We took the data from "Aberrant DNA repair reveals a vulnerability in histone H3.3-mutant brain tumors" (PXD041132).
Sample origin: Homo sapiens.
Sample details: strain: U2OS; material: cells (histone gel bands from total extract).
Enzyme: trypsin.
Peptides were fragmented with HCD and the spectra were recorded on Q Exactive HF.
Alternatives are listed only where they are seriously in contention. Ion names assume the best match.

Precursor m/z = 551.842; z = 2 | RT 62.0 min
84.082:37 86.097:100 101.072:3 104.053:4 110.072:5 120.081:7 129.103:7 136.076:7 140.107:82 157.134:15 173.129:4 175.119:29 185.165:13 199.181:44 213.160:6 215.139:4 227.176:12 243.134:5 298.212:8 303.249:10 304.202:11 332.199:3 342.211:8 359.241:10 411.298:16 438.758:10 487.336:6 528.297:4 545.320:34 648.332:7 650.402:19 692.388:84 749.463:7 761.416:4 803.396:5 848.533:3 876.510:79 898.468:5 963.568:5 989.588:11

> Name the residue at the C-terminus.
The residue is arginine (R).

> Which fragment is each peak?
imm L/I at 86.097, imm F at 120.081, y1 at 175.119, a2 at 199.181, b2 at 227.176, LK(prop) internal at 298.212, K(prop)F-CO internal at 304.202, K(prop)F internal at 332.199, y2-NH3 at 342.211, y2 at 359.241, b3 at 411.298, y5^2 at 438.758, y3-NH3 at 528.297, y3 at 545.320, y4 at 692.388, y5 at 876.510, y6 at 989.588

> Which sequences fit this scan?
LLK(prop)FWK(prop)R, high